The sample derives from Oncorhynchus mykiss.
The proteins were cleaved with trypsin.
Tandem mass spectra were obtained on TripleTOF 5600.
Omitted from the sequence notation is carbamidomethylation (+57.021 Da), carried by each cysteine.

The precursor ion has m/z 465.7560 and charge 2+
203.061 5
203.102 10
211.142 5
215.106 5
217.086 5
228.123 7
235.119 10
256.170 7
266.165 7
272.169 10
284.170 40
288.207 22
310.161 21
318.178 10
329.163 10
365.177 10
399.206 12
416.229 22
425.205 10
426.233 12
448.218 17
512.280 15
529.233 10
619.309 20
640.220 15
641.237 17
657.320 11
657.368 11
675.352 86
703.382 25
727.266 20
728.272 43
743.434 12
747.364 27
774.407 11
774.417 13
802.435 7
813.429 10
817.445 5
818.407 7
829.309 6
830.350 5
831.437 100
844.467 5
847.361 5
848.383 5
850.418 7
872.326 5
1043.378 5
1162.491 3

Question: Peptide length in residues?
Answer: Length: 8 residues.

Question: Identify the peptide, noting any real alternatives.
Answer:
1. VGVYLDHK, probability 0.99

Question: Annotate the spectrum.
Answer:
ion	m/z
y2	284.170
y3	399.206
y4	512.280
y5	675.352
y6	774.417
y7	831.437
y7²⁺	416.229
b3	256.170
y2-H2O	266.165
y7-H2O	813.429

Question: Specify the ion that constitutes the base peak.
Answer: Ion y7 is the peak at m/z 831.437: the last 7 residues (GVYLDHK), charge 1+.

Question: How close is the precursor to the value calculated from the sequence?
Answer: Taking 465.7558 as the calculated m/z, the error equals +0.4 ppm.

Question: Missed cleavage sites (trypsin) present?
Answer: No site was missed.

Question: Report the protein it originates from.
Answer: B30.2/SPRY domain-containing protein (LOC118947092, A0A8K9UYC6), residues 2382 to 2389; the same sequence is also encoded elsewhere (other genes: 57).